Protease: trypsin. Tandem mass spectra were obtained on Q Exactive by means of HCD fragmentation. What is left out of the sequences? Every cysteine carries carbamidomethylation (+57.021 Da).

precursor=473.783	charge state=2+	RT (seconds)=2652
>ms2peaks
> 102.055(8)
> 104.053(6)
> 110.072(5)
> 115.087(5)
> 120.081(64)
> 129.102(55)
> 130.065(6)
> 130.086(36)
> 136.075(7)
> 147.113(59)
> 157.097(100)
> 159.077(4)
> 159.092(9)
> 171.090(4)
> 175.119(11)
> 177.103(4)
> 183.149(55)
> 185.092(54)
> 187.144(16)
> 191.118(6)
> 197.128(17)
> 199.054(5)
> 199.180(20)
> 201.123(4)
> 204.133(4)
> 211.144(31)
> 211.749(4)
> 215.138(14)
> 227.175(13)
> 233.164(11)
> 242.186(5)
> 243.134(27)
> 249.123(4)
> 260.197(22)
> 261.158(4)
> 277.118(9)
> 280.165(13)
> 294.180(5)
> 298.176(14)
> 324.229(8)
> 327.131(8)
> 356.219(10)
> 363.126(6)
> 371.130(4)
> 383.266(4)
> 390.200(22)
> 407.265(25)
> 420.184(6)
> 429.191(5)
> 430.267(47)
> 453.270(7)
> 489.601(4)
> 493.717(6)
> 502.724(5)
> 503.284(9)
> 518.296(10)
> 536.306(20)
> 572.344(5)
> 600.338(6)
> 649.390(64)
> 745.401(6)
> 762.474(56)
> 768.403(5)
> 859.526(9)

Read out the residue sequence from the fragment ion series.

Precursor: m/z 473.783; charge: 2+; neutral mass: 945.551 Da.

The y ladder begins at 19.018 (water plus a proton) and is read from the C-terminus:
y1 147.113: +128.095 = K
y2 260.197: +113.084 = L/I
y3 407.265: +147.068 = F
y4 536.306: +129.041 = E
y5 649.390: +113.084 = L/I
y6 762.474: +113.084 = L/I
y7 859.526: +97.052 = P
Difference between MH+ and the last y ion: 87.03 = S

Series: b; read from: N-terminus; start: a proton (1.007):
b2 185.092: +184.085 = a gap consistent with P + S
b3 298.176: +113.084 = L/I

For the matched peptide, SPLLEFLK, the calculated mass is 945.554 Da. The steps do not tell L from I, so the letters chosen there are not shown by the ladders.

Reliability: 99%
Fragment annotation:
102.055,immonium E
120.081,immonium F
129.102,y1-H2O
130.086,y1-NH3
147.113,y1
157.097,a2
183.149,int. PL-CO
185.092,b2
199.180,int. LL-CO
211.144,int. PL
215.138,int. LE-CO
227.175,int. LL
233.164,int. FL-CO
242.186,y2-H2O
243.134,int. LE
249.123,int. EF-CO
260.197,y2
261.158,int. FL
277.118,int. EF
280.165,b3-H2O
298.176,b3
324.229,int. PLL
356.219,int. LLE
390.200,int. LEF
407.265,y3
430.267,y7++
453.270,int. PLLE
503.284,int. LLEF
518.296,y4-H2O
536.306,y4
600.338,int. PLLEF
649.390,y5
762.474,y6
859.526,y7